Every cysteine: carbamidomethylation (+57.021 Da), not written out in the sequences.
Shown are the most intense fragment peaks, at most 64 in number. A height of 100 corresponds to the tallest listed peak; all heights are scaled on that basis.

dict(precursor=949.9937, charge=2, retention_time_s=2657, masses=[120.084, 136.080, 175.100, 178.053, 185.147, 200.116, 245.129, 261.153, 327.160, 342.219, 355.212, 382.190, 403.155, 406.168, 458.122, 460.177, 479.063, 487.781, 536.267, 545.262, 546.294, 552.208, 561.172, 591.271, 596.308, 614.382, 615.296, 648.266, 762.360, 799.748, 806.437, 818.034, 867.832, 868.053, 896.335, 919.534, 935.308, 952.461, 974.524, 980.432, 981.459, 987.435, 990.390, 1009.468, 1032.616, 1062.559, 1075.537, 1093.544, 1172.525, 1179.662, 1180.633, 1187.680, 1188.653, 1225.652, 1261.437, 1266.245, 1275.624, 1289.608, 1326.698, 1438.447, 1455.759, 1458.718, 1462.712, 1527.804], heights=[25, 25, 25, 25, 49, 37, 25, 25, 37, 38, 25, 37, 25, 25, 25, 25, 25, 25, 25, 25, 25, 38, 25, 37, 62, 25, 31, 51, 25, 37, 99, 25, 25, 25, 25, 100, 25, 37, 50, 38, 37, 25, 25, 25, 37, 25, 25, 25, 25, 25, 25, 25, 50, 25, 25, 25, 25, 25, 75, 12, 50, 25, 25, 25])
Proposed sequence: LAMQEFM[Oxidation]ILPIGASSFK
Conf.: fairly confident, 90%
Elemental formula: C87H139N19O24S2; Theoretical neutral mass: 1897.9682 Da; Cleavages seen: 7 of 16; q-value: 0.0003; Residues the ladder does not order: L1-Q4, P10-I11, G12-K17
Matched peaks:
ion	m/z
y9	919.53
y8	806.44
y12	1326.70
y6	596.31
y13	1455.76
y10	1032.62
b9-H2O	1075.54
b9	1093.54
y11	1179.66

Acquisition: The sample was sourced from Cucumis melo var. momordica. Cleaved with trypsin. Acquisition instrument: TripleTOF 5600.